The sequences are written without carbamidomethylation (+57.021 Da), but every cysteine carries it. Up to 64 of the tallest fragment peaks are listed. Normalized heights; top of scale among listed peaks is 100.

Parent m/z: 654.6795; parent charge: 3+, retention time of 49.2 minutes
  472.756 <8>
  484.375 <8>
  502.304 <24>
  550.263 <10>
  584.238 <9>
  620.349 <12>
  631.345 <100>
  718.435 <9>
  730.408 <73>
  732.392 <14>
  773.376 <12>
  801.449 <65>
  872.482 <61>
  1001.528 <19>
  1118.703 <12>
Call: YVEQLVASAEAAVEEVVR 0.90
Modifications: none
Monoisotopic mass: 1961.0106 Da
Error: +3.1 ppm
Intensity explained: 82%
Neutral mass: 1961.017 Da
Peak assignments: y5 at 631.345; y6 at 730.408; y7 at 801.449; y8 at 872.482; y4 at 502.304; y9 at 1001.528; b6 at 732.392

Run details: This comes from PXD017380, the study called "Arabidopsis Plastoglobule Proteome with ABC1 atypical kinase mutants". Source organism: Arabidopsis thaliana. The sample: strain: Col-0; time: 2.5 weeks growth; medium: soil, 16 hour photoperiod. Proteins were digested with trypsin. Instrument for these spectra: Q Exactive.